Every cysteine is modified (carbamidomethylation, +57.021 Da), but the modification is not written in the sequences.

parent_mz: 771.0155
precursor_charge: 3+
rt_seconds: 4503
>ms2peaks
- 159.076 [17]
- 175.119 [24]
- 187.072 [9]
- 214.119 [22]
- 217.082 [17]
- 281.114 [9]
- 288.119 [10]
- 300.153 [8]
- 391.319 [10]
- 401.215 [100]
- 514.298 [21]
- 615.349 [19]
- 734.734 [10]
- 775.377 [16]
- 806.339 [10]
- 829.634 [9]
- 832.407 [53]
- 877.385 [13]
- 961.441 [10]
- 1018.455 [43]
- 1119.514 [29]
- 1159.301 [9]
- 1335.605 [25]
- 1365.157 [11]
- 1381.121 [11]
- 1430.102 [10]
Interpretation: AAASSSTTEAVSETGEGCTLPER, very high, 99%
Matched intensity: 83%; Bond coverage: 13 of 22; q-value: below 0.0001; From protein: Uncharacterized protein (LtaPh_0503500, A0A640K7X8); Protein's organism: Leishmania tarentolae; Residues whose order the peaks leave open: S4-E9, S12-E13, P21-E22
Peaks accounted for: 401.215 (y(3)); 832.407 (y(7)); 1018.455 (y(9)); 1119.514 (y(10)); 1335.605 (y(12)); 175.119 (y(1)); 214.119 (b(3)); 514.298 (y(4)); 615.349 (y(5)); 159.076 (internal AS); 217.082 (internal SE); 775.377 (y(6)); 877.385 (b(10)); 806.339 (b(9)); 961.441 (y(8)); 288.119 (internal ETG); 187.072 (internal GE)

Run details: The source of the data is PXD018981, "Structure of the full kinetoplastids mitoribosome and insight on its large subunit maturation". Organisms in this study: Leishmania tarentolae and Trypanosoma cruzi cruzi. Enzymatic digestion was performed using trypsin. The mass spectrometer was Q Exactive.